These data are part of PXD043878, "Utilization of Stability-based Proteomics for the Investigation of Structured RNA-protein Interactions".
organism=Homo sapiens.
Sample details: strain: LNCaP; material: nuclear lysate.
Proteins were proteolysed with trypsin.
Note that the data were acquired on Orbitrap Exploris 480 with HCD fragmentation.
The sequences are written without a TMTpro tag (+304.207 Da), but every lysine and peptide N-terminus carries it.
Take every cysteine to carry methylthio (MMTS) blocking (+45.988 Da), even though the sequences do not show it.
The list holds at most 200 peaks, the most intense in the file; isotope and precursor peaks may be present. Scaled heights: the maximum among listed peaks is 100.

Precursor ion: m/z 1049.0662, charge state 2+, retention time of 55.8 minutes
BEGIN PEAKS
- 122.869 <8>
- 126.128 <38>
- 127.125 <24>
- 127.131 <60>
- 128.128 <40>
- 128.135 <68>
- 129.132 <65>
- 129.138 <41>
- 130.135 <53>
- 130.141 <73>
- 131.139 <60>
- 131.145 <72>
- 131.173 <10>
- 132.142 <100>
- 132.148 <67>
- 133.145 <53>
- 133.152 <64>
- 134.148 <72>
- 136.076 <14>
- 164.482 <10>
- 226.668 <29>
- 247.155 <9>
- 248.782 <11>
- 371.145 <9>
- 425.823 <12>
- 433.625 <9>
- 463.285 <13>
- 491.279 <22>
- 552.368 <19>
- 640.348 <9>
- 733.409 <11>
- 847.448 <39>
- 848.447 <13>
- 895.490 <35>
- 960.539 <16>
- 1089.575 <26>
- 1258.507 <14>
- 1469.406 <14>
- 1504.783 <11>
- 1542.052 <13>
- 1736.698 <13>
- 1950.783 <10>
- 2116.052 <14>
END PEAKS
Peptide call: GEIENIELPMDTK
Confidence in the match: near certain
Modifications: only the fixed ones | Formula: C79[13C]14H155N17[15N]4O30S | Calculated monoisotopic mass: 2096.1321 Da | Intensity explained: 84% | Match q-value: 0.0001 | Source protein: Heterogeneous nuclear ribonucleoprotein D-like (HNRNPDL, O14979) | Position in protein: 257-269 | Observed mass: 2096.118 Da
Fragment assignments: 552.368 = y2; 895.490 = y5; 491.279 = b2; 733.409 = b4; 847.448 = b5; 960.539 = b6; 1089.575 = b7; 463.285 = a2; 126.128 = reporter ion; 127.125 = reporter ion; 127.131 = reporter ion; 128.128 = reporter ion; 128.135 = reporter ion; 129.132 = reporter ion; 129.138 = reporter ion; 130.135 = reporter ion; 130.141 = reporter ion; 131.139 = reporter ion; 131.145 = reporter ion; 132.142 = reporter ion; 132.148 = reporter ion; 133.145 = reporter ion; 133.152 = reporter ion; 134.148 = reporter ion; 848.447 = b5 isotope